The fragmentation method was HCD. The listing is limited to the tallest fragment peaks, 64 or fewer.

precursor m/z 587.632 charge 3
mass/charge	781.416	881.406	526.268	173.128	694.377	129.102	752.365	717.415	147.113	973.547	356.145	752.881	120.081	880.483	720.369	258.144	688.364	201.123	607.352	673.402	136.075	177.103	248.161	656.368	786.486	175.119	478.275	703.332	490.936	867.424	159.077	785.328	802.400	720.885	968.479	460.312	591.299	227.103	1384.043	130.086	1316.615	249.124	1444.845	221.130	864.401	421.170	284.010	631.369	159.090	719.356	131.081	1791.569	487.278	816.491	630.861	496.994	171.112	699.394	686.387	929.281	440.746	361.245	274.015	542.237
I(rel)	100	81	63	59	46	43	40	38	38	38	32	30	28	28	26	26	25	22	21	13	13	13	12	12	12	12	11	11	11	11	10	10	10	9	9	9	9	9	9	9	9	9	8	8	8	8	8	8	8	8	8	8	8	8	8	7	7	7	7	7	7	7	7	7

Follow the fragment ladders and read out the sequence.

Taking the precursor at m/z 587.632 with its charge of 3+, we get a neutral mass of 1759.874 Da.

The y series goes from the C-terminus, and its starting value is water plus a proton (19.018):
y1 147.113: +128.095 = K
y2 248.161: +101.048 = T
y3 361.245: +113.084 = L/I
y4 460.312: +99.067 = V
y5 607.352: +147.040 = M(+15.99)
y6 694.377: +87.025 = S
y7 781.416: +87.039 = S
y8 880.483: +99.067 = V
Going from the last y ion to the whole peptide (MH+): 880.40 = residues left unassigned

Reading from the N-terminal end, the b series starts at a proton (1.007):
b(n) 526.268: +525.261 = residues left unassigned
b(n) 752.365: +226.097 = a gap that fits E + P (order open)
b(n) 881.406: +129.041 = E

These singly charged ions give only part of the sequence: <525.261><226.097>EVSSM[Oxidation]VLTK. Each L may be isoleucine.

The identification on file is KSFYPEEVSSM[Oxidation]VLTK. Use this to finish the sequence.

525.261 = KSFY (calculated 525.259)
226.097 = PE (calculated 226.095)
Whole peptide: calculated 1759.870 Da, measured 1759.874.

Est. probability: 0.99
Annotated peaks:
- immonium F, 120.081
- y(1)-H2O, 129.102
- y(1)-NH3, 130.086
- immonium Y, 136.075
- y(1), 147.113
- PE internal, 227.103
- y(2), 248.161
- PEE internal, 356.145
- y(3), 361.245
- y(8)^2+, 440.746
- y(4), 460.312
- b(4), 526.268
- y(5), 607.352
- y(6), 694.377
- y(7)-CH4SO, 717.415
- b(6), 752.365
- y(7), 781.416
- y(8), 880.483
- b(7), 881.406